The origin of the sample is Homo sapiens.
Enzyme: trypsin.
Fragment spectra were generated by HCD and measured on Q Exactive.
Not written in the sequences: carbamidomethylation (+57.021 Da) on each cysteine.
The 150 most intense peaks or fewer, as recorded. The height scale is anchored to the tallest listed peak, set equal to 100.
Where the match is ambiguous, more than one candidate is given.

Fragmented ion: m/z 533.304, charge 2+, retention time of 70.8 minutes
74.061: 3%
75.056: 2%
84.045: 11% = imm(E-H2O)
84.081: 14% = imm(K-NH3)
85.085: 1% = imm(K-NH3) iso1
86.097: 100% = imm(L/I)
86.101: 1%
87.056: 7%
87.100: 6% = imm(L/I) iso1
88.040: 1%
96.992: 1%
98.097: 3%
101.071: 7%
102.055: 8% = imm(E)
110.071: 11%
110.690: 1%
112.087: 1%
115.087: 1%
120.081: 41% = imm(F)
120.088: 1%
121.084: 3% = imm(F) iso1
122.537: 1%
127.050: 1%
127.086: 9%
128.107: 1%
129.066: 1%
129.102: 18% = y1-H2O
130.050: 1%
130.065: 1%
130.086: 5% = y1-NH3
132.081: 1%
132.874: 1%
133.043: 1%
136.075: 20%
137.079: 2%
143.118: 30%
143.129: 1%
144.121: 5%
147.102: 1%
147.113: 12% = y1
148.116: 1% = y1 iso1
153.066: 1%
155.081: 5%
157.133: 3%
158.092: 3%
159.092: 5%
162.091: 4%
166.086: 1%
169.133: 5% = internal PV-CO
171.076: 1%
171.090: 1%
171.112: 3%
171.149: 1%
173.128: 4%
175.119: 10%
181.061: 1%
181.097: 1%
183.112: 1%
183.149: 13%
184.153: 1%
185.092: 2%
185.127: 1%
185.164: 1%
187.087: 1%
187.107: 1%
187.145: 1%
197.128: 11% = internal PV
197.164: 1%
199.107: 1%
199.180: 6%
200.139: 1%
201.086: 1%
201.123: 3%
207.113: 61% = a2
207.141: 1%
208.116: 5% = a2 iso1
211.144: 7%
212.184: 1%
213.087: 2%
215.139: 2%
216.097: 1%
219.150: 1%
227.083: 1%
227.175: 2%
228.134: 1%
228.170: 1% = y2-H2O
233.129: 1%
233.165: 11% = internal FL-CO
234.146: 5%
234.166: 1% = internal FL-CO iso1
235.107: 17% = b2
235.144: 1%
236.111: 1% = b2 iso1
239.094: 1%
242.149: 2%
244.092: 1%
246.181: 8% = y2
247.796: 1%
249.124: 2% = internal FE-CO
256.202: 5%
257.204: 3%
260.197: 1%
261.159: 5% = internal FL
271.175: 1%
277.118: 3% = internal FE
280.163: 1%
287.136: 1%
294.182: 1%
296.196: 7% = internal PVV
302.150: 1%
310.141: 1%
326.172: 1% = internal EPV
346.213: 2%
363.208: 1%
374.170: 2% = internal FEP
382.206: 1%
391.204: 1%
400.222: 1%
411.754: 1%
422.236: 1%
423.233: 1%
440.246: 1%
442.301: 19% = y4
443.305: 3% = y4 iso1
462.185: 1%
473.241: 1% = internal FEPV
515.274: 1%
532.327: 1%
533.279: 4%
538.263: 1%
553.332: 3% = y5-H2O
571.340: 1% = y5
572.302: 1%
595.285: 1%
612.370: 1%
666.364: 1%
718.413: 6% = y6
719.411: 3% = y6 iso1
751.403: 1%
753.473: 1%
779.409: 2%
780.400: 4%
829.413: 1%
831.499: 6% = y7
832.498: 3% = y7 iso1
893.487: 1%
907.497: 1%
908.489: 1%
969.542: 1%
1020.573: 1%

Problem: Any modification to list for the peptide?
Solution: No modification to report.

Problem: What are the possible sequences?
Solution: SFLFEPVVK, 0.99